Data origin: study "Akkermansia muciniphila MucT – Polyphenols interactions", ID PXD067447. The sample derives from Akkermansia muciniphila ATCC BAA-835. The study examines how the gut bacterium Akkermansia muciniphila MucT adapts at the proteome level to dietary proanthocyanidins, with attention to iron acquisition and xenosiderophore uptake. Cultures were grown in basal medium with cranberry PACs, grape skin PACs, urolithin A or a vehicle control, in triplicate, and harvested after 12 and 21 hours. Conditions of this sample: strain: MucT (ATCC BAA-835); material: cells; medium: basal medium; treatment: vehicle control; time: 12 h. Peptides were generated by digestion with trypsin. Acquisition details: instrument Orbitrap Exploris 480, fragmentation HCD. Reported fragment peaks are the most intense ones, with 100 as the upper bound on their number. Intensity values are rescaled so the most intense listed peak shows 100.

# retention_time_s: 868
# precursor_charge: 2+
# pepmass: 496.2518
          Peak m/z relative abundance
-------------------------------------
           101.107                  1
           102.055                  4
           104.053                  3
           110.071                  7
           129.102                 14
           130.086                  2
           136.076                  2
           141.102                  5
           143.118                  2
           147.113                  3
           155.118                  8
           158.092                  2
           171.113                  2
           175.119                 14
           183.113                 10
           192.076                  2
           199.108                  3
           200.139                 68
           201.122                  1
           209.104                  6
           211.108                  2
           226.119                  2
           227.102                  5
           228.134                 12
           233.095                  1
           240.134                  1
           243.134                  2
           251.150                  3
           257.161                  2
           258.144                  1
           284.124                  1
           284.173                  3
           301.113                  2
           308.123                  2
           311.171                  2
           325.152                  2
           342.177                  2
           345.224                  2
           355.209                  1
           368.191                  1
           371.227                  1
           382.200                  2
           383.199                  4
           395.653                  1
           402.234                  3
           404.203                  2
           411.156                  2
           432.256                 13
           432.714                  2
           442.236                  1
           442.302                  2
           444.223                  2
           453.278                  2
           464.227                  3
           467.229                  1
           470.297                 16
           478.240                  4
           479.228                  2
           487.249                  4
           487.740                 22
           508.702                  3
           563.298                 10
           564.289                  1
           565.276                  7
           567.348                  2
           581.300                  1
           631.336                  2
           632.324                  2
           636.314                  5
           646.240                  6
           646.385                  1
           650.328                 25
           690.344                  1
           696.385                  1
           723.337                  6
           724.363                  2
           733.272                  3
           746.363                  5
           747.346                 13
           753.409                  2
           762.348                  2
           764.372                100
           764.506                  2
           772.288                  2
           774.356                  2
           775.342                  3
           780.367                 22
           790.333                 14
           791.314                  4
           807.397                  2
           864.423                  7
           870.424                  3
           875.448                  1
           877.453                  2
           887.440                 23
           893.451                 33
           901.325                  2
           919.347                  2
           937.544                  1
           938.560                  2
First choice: NINSMSAVR
Estimated confidence: weak
Lower-ranked matches: NLNSMSAVR (weak)
Ion assignments (top candidate): 175.12 [y1], 345.22 [y3], 432.26 [y4], 563.30 [y5], 650.33 [y6], 764.37 [y7], 877.45 [y8], 228.13 [b2], 342.18 [b3], 158.09 [y1-NH3], 257.16 [y2-NH3], 632.32 [y6-H2O], 746.36 [y7-H2O], 747.35 [y7-NH3], 211.11 [b2-NH3], 325.15 [b3-NH3], 200.14 [a2], 487.25 [p-H2O^2], 487.74 [p-NH3^2], 143.12 [internal-AV-CO], 171.11 [internal-AV], 240.13 [internal-SAV-H2O], 258.14 [internal-SAV], 104.05 [imm M]